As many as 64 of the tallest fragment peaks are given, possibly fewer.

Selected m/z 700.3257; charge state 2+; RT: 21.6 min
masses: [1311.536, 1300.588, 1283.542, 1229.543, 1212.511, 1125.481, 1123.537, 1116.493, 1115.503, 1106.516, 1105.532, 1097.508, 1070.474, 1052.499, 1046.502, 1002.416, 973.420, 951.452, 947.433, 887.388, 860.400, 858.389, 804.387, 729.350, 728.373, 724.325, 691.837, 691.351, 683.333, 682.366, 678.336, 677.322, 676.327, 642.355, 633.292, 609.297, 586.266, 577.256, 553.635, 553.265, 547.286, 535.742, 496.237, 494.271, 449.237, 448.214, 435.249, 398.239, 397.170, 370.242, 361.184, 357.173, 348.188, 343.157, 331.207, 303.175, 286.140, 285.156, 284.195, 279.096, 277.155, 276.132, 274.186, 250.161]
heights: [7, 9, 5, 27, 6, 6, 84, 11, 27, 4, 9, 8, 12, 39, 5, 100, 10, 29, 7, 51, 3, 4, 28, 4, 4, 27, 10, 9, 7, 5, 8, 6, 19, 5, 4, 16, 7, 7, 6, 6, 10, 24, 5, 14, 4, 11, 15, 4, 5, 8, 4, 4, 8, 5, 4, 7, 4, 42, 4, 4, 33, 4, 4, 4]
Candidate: VANLDYDDYVGR
Match confidence: confident, 99%
Modified residues: none; Formula: C61H90N16O22; Theoretical neutral mass: 1398.6416 Da; Precursor error: -3.4 ppm; Explained intensity: 42%; Bond coverage: 9 of 11; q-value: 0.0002; Protein's organism: Myxococcus xanthus; Precursor neutral mass: 1398.637 Da; Termini: one end was not made by the enzyme; Stretches of unproven order: V10-R12
Assignments:
279.10  DY internal
285.16  b3
331.21  y3
370.24  a4
398.24  b4
494.27  y4
496.24  b5-NH3
609.30  y5
676.33  b6
724.33  y6
887.39  y7
1002.42  y8
1115.50  y9
1212.51  y10-NH3
1229.54  y10
1283.54  y11-NH3
1300.59  y11

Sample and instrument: The sample comes from Myxococcus xanthus DK 1622. Digestion was done with trypsin. Fragment spectra were generated by HCD and measured on Orbitrap Exploris 480.